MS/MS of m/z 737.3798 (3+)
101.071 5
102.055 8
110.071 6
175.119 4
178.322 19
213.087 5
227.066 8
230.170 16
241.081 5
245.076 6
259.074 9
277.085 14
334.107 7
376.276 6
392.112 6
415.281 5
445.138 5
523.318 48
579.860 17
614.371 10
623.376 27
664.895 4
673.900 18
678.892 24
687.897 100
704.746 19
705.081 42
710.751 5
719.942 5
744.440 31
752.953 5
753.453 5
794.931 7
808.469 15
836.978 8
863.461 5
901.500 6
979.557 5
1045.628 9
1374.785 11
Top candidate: [TMT6plex]-K[TMT6plex]LETDISQIQGEM[Oxidation]ED [leaning]
Peak labels:
415.28: b3^2
1045.63: b5
523.32: b5^2
579.86: b6^2
623.38: b7^2
245.08: y2-H2O
392.11: y3-H2O
614.37: b7-H2O^2
678.89: b8-NH3^2
334.11: int GEM[Oxidation]
101.07: imm(Q)
102.06: imm(E)
230.17: whole tag

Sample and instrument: Species: Mus musculus. Conditions of this sample: strain: C57BL/6J; material: quadriceps muscle; extract: TiO2 phosphopeptide enrichment (acetyl-lysine flow-through); sex: female; mixed groups: young, aged, aged + Corylin, pooled reference. For digestion, trypsin was used. The measurements were made on Orbitrap Fusion Lumos.